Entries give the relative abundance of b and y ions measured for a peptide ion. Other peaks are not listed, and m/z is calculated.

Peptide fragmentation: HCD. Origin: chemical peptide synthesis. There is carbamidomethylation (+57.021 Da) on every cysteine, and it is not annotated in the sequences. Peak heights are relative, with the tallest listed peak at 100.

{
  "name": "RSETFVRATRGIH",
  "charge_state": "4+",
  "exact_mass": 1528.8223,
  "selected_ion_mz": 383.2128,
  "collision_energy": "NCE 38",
  "ions": {"156.077": [100, "y1"], "244.140": [14, "b2"], "269.161": [4, "y2"], "326.182": [4, "y3"], "327.688": [4, "y6^2"], "373.183": [23, "b3"], "386.556": [1, "y10^3"], "402.223": [18, "b10^3"], "421.230": [7, "b11^3"], "438.738": [3, "b7^2"], "455.272": [2, "y8^2"], "458.925": [2, "b12^3"], "474.231": [16, "b4"], "482.283": [2, "y4"], "524.780": [4, "b9^2"], "528.807": [4, "y9^2"], "579.331": [6, "y10^2"], "583.331": [2, "y5"], "621.299": [7, "b5"], "643.852": [2, "y11^2"], "654.368": [6, "y6"], "687.368": [2, "y12^2"], "720.367": [2, "b6"]}
}

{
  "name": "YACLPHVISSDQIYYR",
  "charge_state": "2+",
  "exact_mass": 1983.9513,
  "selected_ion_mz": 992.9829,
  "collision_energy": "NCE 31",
  "ions": {"175.119": [10, "y1"], "338.182": [5, "y2"], "395.138": [94, "b3"], "501.246": [15, "y3"], "508.222": [12, "b4"], "690.849": [19, "y11^2"], "739.375": [91, "y12^2"], "742.388": [30, "y5"], "795.917": [10, "y13^2"], "841.403": [29, "b7"], "857.415": [6, "y6"], "875.933": [17, "y14^2"], "911.451": [5, "y15^2"], "944.447": [12, "y7"], "954.487": [17, "b8"], "1031.479": [53, "y8"], "1144.563": [95, "y9"], "1243.632": [43, "y10"], "1380.691": [16, "y11"], "1477.743": [100, "y12"]}
}

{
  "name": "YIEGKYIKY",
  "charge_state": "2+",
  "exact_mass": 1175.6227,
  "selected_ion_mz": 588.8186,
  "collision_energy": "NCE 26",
  "ions": {"182.081": [11, "y1"], "277.155": [40, "b2"], "310.176": [17, "y2"], "406.197": [8, "b3"], "423.260": [2, "y3"], "450.745": [10, "y7^2"], "498.282": [9, "b8^2"], "507.287": [21, "y8^2"], "586.324": [4, "y4"], "591.314": [19, "b5"], "714.419": [2, "y5"], "754.377": [10, "b6"], "771.440": [22, "y6"], "867.461": [26, "b7"], "900.483": [100, "y7"], "995.556": [4, "b8"], "1013.567": [13, "y8"]}
}

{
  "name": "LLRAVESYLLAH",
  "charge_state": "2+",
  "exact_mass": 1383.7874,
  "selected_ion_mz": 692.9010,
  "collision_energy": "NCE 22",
  "ions": {"156.077": [83, "y1"], "227.114": [38, "y2"], "340.198": [13, "y3"], "383.277": [4, "b3"], "453.282": [4, "y4"], "523.306": [7, "b9^2"], "579.848": [13, "b10^2"], "615.366": [7, "b11^2"], "682.425": [7, "b6"], "703.377": [5, "y6"], "932.520": [10, "b8"], "1045.604": [18, "b9"], "1158.688": [43, "b10"], "1229.725": [100, "b11"]}
}

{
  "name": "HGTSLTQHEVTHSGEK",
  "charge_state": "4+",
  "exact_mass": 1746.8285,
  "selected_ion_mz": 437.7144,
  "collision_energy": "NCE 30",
  "ions": {"147.113": [41, "y1"], "167.092": [9, "y3^2"], "195.088": [39, "b2"], "276.155": [11, "y2"], "279.138": [19, "y5^2"], "296.135": [12, "b3"], "299.153": [5, "b6^2"], "329.661": [9, "y6^2"], "333.177": [22, "y3"], "341.833": [24, "y9^3"], "379.196": [9, "y7^2"], "383.167": [70, "b4"], "418.202": [4, "y11^3"], "420.209": [92, "y4"], "431.712": [16, "b8^2"], "443.550": [10, "b12^3"], "443.717": [5, "y8^2"], "472.560": [7, "b13^3"], "491.567": [4, "b14^3"], "496.251": [100, "b5"], "512.246": [89, "y9^2"], "534.582": [24, "b15^3"], "545.767": [22, "b10^2"], "557.268": [25, "y5"], "576.276": [4, "y10^2"], "596.291": [20, "b11^2"], "597.299": [27, "b6"], "626.799": [25, "y11^2"], "658.315": [26, "y6"], "683.341": [11, "y12^2"], "708.337": [9, "b13^2"], "725.358": [29, "b7"], "726.857": [24, "y13^2"], "757.384": [28, "y7"], "886.427": [26, "y8"], "1023.485": [5, "y9"]}
}

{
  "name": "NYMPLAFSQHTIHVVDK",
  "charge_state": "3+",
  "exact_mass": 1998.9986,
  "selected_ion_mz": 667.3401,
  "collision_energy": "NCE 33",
  "ions": {"147.113": [18, "y1"], "262.140": [41, "y2"], "278.114": [87, "b2"], "361.208": [41, "y3"], "409.154": [58, "b3"], "460.277": [22, "y4"], "474.767": [2, "y8^2"], "582.312": [10, "y10^2"], "597.336": [28, "y5"], "655.846": [13, "y11^2"], "691.365": [44, "y12^2"], "710.420": [11, "y6"], "747.907": [19, "y13^2"], "796.433": [100, "y14^2"], "811.467": [21, "y7"], "861.953": [23, "y15^2"], "948.526": [26, "y8"], "1076.585": [5, "y9"], "1163.617": [23, "y10"], "1310.685": [16, "y11"], "1381.722": [11, "y12"], "1494.806": [3, "y13"]}
}

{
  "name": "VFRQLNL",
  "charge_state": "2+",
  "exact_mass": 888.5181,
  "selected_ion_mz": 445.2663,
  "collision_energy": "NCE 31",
  "ions": {"132.102": [49, "y1"], "246.145": [17, "y2"], "247.144": [11, "b2"], "266.156": [10, "b4^2"], "322.698": [4, "b5^2"], "379.719": [6, "b6^2"], "403.245": [37, "b3"], "531.304": [63, "b4"], "643.389": [58, "y5"], "644.388": [100, "b5"], "758.431": [93, "b6"], "790.457": [78, "y6"]}
}

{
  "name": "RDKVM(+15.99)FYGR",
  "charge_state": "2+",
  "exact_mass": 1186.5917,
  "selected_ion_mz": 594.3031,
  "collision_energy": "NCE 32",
  "ions": {"175.119": [87, "y1"], "232.140": [10, "y2"], "272.135": [100, "b2"], "395.204": [9, "y3"], "400.230": [19, "b3"], "499.299": [12, "b4"], "516.253": [10, "y8^2"], "542.272": [21, "y4"], "689.308": [7, "y5"], "788.376": [9, "y6"], "916.471": [40, "y7"], "1013.487": [22, "b8"], "1031.498": [27, "y8"]}
}

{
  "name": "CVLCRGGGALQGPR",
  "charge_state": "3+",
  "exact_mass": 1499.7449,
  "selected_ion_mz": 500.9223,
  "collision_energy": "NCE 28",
  "ions": {"175.119": [2, "y1"], "260.106": [9, "b2"], "329.193": [4, "y3"], "373.190": [1, "b3"], "457.252": [7, "y4"], "484.773": [3, "y10^2"], "564.788": [18, "y11^2"], "570.336": [3, "y5"], "621.330": [100, "y12^2"], "670.864": [10, "y13^2"], "931.424": [2, "b9"]}
}

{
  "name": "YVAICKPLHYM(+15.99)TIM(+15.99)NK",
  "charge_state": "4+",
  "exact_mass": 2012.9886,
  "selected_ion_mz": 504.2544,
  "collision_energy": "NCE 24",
  "ions": {"147.113": [2, "y1"], "263.139": [10, "b2"], "334.176": [1, "b3"], "466.714": [2, "y7^2"], "523.253": [5, "y12^3"], "560.947": [7, "y13^3"], "584.626": [100, "y14^3"], "585.287": [41, "b14^3"], "617.649": [29, "y15^3"], "622.323": [1, "y5"], "640.312": [6, "y10^2"], "704.360": [4, "y11^2"], "784.375": [11, "y12^2"], "840.917": [1, "y13^2"]}
}

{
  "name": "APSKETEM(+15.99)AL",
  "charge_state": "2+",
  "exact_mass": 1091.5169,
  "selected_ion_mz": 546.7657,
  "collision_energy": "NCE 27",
  "ions": {"132.102": [19, "y1"], "169.097": [17, "b2"], "203.139": [45, "y2"], "256.129": [5, "b3"], "350.174": [15, "y3"], "372.182": [4, "b7^2"], "384.224": [5, "b4"], "445.700": [89, "b8^2"], "462.721": [1, "y8^2"], "481.218": [90, "b9^2"], "511.247": [100, "y9^2"], "513.267": [4, "b5"], "580.265": [3, "y5"], "614.314": [8, "b6"], "709.307": [2, "y6"], "743.357": [23, "b7"], "837.402": [7, "y7"], "890.392": [52, "b8"], "924.434": [42, "y8"], "961.430": [34, "b9"], "1021.487": [9, "y9"]}
}

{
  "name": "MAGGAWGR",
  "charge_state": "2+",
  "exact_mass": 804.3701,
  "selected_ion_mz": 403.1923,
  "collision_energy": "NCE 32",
  "ions": {"175.119": [32, "y1"], "203.085": [15, "b2"], "232.140": [5, "y2"], "260.106": [3, "b3"], "418.220": [13, "y3"], "489.257": [7, "y4"], "546.278": [14, "y5"], "603.300": [100, "y6"], "674.337": [77, "y7"]}
}

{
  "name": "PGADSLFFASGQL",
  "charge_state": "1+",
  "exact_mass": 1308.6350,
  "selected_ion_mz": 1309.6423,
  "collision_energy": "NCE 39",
  "ions": {"155.081": [24, "b2"], "226.119": [37, "b3"], "260.160": [1, "y2"], "341.146": [100, "b4"], "428.178": [24, "b5"], "541.262": [9, "b6"], "688.330": [4, "b7"]}
}

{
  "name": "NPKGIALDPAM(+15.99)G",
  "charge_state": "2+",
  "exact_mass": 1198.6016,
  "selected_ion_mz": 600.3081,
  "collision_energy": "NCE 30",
  "ions": {"212.103": [5, "b2"], "223.075": [100, "y2"], "294.112": [16, "y3"], "340.198": [10, "b3"], "391.165": [96, "y4"], "397.219": [10, "b4"], "405.229": [13, "b8^2"], "453.756": [40, "b9^2"], "489.274": [21, "b10^2"], "506.192": [22, "y5"], "510.303": [18, "b5"], "543.287": [3, "y11^2"], "562.792": [8, "b11^2"], "581.341": [17, "b6"], "619.276": [2, "y6"], "690.313": [3, "y7"], "694.425": [27, "b7"], "809.452": [89, "b8"], "860.418": [1, "y9"], "906.504": [2, "b9"], "977.541": [35, "b10"]}
}